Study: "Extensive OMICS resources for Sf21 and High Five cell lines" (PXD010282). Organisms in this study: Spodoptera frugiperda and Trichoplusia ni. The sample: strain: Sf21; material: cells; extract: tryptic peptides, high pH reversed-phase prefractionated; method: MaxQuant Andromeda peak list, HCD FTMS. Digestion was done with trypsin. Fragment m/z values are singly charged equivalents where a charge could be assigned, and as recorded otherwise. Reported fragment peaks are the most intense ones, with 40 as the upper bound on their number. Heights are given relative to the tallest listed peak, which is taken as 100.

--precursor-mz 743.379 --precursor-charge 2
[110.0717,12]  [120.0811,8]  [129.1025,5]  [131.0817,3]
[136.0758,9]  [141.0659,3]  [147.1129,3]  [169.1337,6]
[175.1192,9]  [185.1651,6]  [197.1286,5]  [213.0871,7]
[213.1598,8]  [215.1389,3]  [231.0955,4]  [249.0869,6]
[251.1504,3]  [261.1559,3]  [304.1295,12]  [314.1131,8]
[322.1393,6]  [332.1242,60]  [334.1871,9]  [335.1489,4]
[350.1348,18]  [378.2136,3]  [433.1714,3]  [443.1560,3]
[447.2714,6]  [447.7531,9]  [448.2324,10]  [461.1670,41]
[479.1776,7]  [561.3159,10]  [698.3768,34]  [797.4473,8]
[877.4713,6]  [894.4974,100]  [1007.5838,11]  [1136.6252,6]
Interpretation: [Formyl]-YGTEIPVHILC[Carbamidomethyl]R
Certainty: fairly high
Modifications: formylation on the N-terminus and carbamidomethylation on C11
Molecular formula: C66H104N18O19S
Bonds covered: 10 of 11
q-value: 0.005
Precursor neutral mass: 1484.743 Da
Order taken from the database: Y1-G2
Ion assignments: 175.1192 = y1, 335.1489 = y2, 448.2324 = y3, 561.3159 = y4, 698.3768 = y5, 797.4473 = y6, 894.4974 = y7, 447.7531 = y7++, 1007.5838 = y8, 1136.6252 = y9, 249.0869 = b2, 350.1348 = b3, 479.1776 = b4, 877.4713 = y7-NH3, 332.1242 = b3-H2O, 461.1670 = b4-H2O, 322.1393 = a3, 169.1337 = internal PV-CO, 197.1286 = internal PV, 213.0871 = internal TE-H2O, 231.0955 = internal TE, 251.1504 = internal HI, 334.1871 = internal PVH, 447.2714 = internal IPVH, 110.0717 = immonium H, 136.0758 = immonium Y